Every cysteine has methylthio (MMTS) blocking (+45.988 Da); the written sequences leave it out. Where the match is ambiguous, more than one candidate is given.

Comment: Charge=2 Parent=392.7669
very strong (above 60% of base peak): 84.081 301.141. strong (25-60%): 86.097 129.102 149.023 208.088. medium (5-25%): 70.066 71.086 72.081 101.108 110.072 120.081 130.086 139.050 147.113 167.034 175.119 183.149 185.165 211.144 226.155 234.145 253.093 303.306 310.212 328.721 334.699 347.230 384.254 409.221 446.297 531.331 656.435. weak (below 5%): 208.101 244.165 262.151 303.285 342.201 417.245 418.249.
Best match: KPLVLSK 0.99
Molecular formula: C37H69N9O9
Theoretical neutral mass: 783.5218 Da
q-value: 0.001
Source protein: SURP and G-patch domain-containing protein 1 (Sugp1, Q8CH02)
Protein positions: 120-126
Residues the ladder does not order: none
Identified fragments: 147.113 (y1), 234.145 (y2), 347.230 (y3), 446.297 (y4), 656.435 (y6), 328.721 (y6++), 226.155 (b2), 129.102 (y1-H2O), 130.086 (y1-NH3), 211.144 (b4-NH3++), 101.108 (a1), 384.254 (precursor-NH3++), 310.212 (PLV internal), 70.066 (imm(P)), 72.081 (imm(V)), 84.081 (imm(K-NH3)), 86.097 (imm(L/I))

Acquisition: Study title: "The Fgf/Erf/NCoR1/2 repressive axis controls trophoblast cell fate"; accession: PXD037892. organism=Mus musculus. Sample details: strain: TSGFP trophoblast stem cell line; material: trophoblast stem cells; genotype: Tbl1x-3xFlag overexpression; treatment: PD0325901; dose: 3 µM; extract: anti-FLAG co-immunoprecipitation of nuclear extract, on-bead digest; method: Q Exactive HF. Peptides were generated by digestion with trypsin. The experiment used HCD for fragmentation.